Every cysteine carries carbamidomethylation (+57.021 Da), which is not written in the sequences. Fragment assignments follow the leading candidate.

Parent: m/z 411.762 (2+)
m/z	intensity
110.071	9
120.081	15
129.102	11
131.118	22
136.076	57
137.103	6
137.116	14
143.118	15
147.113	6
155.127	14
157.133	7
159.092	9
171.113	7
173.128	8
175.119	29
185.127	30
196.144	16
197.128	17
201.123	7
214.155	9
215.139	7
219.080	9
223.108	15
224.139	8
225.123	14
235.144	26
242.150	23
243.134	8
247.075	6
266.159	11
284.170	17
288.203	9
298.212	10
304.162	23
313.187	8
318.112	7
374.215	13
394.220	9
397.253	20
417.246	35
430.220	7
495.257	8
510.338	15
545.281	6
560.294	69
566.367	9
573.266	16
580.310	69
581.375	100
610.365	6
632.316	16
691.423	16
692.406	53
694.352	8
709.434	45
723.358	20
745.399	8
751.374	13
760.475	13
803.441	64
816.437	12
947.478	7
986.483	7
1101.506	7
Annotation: 137.12 [y1-H2O] | 155.13 [y1] | 214.16 [a2] | 224.14 [b2-H2O] | 225.12 [b2-NH3] | 242.15 [b2] | 266.16 [y2-H2O] | 284.17 [y2] | 298.21 [int. ALL] | 313.19 [b3] | 397.25 [y3] | 510.34 [y4] | 581.38 [y5] | 691.42 [y6-H2O] | 692.41 [y6-NH3] | 709.43 [y6]
Candidate: LQALLEK(+8)
ID confidence: 0.80
Alternatives: IQAILEK(+8) (0.20)
I/L variants: identical fragment masses.

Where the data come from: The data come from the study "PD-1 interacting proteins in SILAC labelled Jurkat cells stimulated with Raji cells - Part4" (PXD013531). The sample analysed here came from Homo sapiens. The study identifies proteins that interact with PD-1 in Jurkat T cells expressing Twin-Strep-tagged PD-1 after contact with SILAC heavy-labelled Raji B cells, expressing or lacking PD-L1, that present the superantigen SEE. Cells were analysed before stimulation and after 2 min of stimulation, in three independent replicates. Conditions of this sample: strain: Jurkat T cells with heavy-labelled Raji B cells; material: PD-1-OST affinity-purified complexes from cell lysate; extract: Strep-Tactin affinity purification. Protease: trypsin. The data come from Orbitrap Fusion Lumos. Note that fragments of known charge are reported as if singly charged.